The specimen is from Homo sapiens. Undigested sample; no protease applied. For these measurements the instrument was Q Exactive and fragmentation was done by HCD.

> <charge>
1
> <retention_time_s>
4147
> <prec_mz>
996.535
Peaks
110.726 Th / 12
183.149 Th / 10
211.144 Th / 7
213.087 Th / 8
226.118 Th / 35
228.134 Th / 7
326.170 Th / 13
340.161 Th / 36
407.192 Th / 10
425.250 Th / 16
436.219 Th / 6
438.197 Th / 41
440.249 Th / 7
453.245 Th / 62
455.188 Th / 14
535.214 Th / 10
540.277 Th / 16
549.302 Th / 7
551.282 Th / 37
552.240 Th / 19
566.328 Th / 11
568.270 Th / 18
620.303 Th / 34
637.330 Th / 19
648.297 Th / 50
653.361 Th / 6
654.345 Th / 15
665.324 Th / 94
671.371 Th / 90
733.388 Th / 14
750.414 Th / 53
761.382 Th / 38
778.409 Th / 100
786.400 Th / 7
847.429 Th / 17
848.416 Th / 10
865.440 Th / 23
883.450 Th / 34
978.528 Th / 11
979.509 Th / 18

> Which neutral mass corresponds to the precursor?
With 1.00728 as the proton mass, (m/z − 1.00728) × 1 = 995.528 Da.

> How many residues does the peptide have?
Peptide length = 9 residues.

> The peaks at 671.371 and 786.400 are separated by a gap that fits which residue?
It works out to 115.029, which fits aspartate (D) (residue mass 115.027).

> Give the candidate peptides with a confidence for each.
LPDPQNISL (99%)

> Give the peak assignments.
a_2: 183.149
b_2: 211.144
PD internal: 213.087
PQ internal: 226.118
NI internal: 228.134
b_3: 326.170
PQN internal: 340.161
PDPQ internal: 438.197
PQNI internal: 453.245
DPQN internal: 455.188
PQNIS internal: 540.277
b_5: 551.282
PDPQN internal: 552.240
a_6: 637.330
b_6-NH3: 648.297
y_6-H2O: 653.361
y_6-NH3: 654.345
b_6: 665.324
y_6: 671.371
a_7: 750.414
b_7-NH3: 761.382
b_7: 778.409
y_7: 786.400
b_8-H2O: 847.429
b_8-NH3: 848.416
b_8: 865.440
y_8: 883.450
prec-H2O: 978.528
prec-NH3: 979.509

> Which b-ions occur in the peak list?
b2, b3, b5, b6, b7 and b8.